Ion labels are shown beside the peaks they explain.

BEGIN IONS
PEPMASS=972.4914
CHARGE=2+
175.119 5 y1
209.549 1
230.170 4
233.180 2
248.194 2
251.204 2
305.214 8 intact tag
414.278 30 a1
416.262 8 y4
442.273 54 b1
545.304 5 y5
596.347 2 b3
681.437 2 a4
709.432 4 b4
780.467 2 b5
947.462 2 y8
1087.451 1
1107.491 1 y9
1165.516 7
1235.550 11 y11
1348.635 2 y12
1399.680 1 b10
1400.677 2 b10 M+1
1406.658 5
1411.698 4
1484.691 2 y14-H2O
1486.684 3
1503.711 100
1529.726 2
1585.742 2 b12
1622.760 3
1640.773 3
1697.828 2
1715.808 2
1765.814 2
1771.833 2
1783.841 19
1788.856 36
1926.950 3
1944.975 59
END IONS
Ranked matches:
1. [TMTpro]-HPGIAGC[Carbamidomethyl]C[Carbamidomethyl]IEEGLAR, 99%
PTMs: a TMTpro tag on the N-terminus, carbamidomethylation on C7 and carbamidomethylation on C8
Error: +0.2 ppm
Bond coverage: 10 of 14
From protein: Vitamin D-binding protein (GC, A0A9F5IZV5)
Residues: 107-121

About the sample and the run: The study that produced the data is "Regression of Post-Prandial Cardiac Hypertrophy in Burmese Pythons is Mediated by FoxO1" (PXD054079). Taxon: Python bivittatus. Proteolysis: trypsin. The spectra were recorded on Q Exactive HF-X. Multiply charged fragments may be listed at their singly charged m/z, since the data were charge-deconvoluted.